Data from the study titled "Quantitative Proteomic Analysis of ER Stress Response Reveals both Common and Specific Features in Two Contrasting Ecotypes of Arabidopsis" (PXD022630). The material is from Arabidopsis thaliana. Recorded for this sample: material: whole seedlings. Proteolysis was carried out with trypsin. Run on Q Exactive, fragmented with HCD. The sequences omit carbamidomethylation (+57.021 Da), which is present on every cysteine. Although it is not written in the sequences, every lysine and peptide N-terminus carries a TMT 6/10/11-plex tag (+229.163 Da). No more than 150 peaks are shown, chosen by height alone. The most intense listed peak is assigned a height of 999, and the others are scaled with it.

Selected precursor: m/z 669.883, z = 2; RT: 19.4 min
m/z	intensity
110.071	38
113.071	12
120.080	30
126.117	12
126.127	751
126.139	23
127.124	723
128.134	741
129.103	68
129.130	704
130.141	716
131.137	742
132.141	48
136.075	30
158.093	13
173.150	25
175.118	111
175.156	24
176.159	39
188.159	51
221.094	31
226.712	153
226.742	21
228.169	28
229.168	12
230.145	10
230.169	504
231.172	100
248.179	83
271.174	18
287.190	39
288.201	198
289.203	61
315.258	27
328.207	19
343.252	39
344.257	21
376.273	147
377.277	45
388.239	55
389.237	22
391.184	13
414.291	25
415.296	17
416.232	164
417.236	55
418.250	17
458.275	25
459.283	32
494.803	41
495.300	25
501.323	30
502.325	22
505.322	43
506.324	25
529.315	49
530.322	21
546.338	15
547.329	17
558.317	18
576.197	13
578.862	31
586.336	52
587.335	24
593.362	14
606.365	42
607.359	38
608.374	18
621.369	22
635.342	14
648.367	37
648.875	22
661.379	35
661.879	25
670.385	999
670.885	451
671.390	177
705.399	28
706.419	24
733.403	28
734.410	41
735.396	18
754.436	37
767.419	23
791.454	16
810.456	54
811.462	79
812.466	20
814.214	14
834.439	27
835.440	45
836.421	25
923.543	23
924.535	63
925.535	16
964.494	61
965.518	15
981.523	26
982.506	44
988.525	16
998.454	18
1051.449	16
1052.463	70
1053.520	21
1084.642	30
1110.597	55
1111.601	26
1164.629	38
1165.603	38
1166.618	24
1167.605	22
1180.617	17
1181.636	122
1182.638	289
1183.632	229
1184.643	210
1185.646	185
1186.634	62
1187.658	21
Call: GEIGFTEK
How sure: 0.99
PTMs: only the fixed ones
Formula: C55[13C]8H101N11[15N]2O18
Calculated mass: 1337.7597 Da
Explained intensity: 53%
Cleavages seen: 7 of 7
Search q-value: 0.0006
Protein: Anaerobic nitrite reductase AHB2 (AHB2, O24521)
Organism: Arabidopsis thaliana
Stretches of unproven order: none
Interpreted peaks: 126.127 is reporter ion, 131.137 is reporter ion, 128.134 is reporter ion, 127.124 is reporter ion, 130.141 is reporter ion, 129.130 is reporter ion, 230.169 is tag ion, 416.232 is b2, 376.273 is y1, 231.172 is tag ion 13C, 388.239 is a2, 417.236 is b2 13C, 810.456 is y5, 586.336 is b4, 529.315 is b3, 132.141 is reporter ion 13C, 377.277 is y1 13C, 505.322 is y2, 606.365 is y3, 287.190 is b1, 661.379 is p-NH3^2, 501.323 is a3, 120.080 is imm. F, 733.403 is b5, 834.439 is b6, 661.879 is p-NH3^2 13C, 506.324 is y2 13C, 587.335 is b4 13C, 923.543 is y6, 389.237 is a2 13C, 530.322 is b3 13C, 126.117 is reporter ion